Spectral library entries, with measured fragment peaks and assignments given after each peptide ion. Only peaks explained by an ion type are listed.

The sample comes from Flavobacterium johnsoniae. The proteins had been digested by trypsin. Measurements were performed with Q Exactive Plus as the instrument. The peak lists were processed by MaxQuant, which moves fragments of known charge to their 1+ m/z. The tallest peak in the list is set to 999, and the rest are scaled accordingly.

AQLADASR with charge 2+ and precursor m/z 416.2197
84.045:51 [imm(Q-17)],
86.097:243 [imm(L/I)],
101.072:37 [imm(Q)],
112.087:16 [imm(R-17)],
141.066:25 [internal AS-18],
157.134:21 [internal LA-28],
158.093:81 [y1-17],
159.076:25 [internal AS],
172.108:50 [a2],
175.119:78 [y1],
183.077:289 [b2-17],
185.128:21 [internal LA],
187.072:34 [internal AD],
200.103:668 [b2],
245.125:22 [y2-17],
262.151:34 [y2],
313.187:37 [b3],
333.188:249 [y3],
448.215:144 [y4],
519.252:499 [y5],
632.336:999 [y6],
742.385:136 [y7-18],
743.369:122 [y7-17]
Confidence in the match: 99%

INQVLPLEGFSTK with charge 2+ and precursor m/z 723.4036
101.071:107 [imm(Q)],
120.081:79 [imm(F)],
129.103:43 [y1-18],
130.086:27 [y1-17],
147.113:28 [y1],
185.165:18 [internal VL-28],
200.139:51 [a2],
211.108:26 [b2-17],
213.159:18 [internal VL],
215.138:13 [internal LE-28],
228.134:165 [b2],
243.109:129 [internal NQ],
243.132:17 [internal LE],
248.159:15 [y2],
328.198:18 [a3],
335.193:32 [y3],
339.168:29 [b3-17],
340.186:34 [internal PLE],
342.178:111 [internal NQV],
356.192:274 [b3],
438.235:79 [b4-17],
439.733:44 [y8^2],
455.260:173 [b4],
539.283:86 [y5],
550.333:20 [b5-18],
551.318:24 [b5-17],
568.347:14 [b5],
668.326:45 [y6],
878.462:999 [y8],
991.546:538 [y9],
1090.616:225 [y10],
1200.656:47 [y11-18]
Confidence in the match: 99%

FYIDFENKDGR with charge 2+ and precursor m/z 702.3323
120.081:394 [imm(F)],
136.076:487 [imm(Y)],
175.119:35 [y1],
229.118:51 [internal ID],
232.140:470 [y2],
283.143:935 [a2],
311.138:576 [b2],
433.209:178 [y7^2],
539.252:119 [b4],
589.304:113 [y5],
718.342:241 [y6],
865.414:454 [y7],
963.416:34 [y8-17],
980.438:737 [y8],
1093.526:999 [y9],
1256.593:316 [y10],
1403.654:677 [precursor]
Confidence in the match: 99%

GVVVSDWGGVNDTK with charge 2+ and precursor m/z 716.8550
129.102:340 [a2],
130.086:62 [y1-17],
147.113:178 [y1],
157.097:339 [b2],
159.091:73 [imm(W)],
171.149:162 [internal VV-28],
199.144:108 [internal VV],
248.160:104 [y2],
256.165:735 [b3],
327.239:59 [a4],
355.234:82 [b4],
477.230:141 [y4],
633.318:94 [y6],
673.310:110 [y7-17],
690.343:334 [y7],
876.421:468 [y8],
991.456:775 [y9],
1060.462:49 [y10-18],
1078.480:999 [y10],
1177.545:333 [y11]
Confidence in the match: 99%